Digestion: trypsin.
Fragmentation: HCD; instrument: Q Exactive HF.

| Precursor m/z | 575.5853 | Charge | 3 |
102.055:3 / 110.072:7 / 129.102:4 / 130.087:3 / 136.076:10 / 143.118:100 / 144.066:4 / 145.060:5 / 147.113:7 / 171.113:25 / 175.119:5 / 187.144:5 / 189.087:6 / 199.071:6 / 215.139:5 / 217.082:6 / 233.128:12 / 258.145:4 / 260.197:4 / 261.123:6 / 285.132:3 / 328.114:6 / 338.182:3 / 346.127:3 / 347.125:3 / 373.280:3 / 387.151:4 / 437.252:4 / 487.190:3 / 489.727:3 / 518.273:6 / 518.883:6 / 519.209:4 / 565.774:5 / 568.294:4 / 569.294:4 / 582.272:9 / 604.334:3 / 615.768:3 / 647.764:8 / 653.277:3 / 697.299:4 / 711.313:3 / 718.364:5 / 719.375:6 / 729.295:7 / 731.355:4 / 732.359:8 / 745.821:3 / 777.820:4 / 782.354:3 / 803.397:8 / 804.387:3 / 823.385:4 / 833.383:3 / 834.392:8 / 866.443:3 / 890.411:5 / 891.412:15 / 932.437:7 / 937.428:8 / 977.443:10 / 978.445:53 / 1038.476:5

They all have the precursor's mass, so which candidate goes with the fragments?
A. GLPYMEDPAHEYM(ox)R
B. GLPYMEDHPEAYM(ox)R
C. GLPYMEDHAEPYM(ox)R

C; GLPYMEDHAEPYM(ox)R. The b and y ion matches total 5 for A, 6 for B and 8 for C.

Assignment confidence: very strong, 99%
Peak identities: y1 +R 175.119, y4 +PYM(ox) 582.272, y5 +E 711.313, y6 +A 782.354, y10++ 647.764, y11++ +Y 729.295, y12++ +P 777.820, y12+++ 518.883, b2 +GL 171.113, y4-CH4SO 518.273, y10-CH4SO++ 615.768, y11-CH4SO++ 697.299, y12-CH4SO++ 745.821, a2 143.118, imm(E) 102.055, imm(H) 110.072, imm(Y) 136.076
Probably co-isolated: GISGDDDDLLK/2 at m/z 574.28, with y1 147.113, b3 258.145, y2 260.197, y3 373.280, y6 718.364, y8 890.411, y9 977.443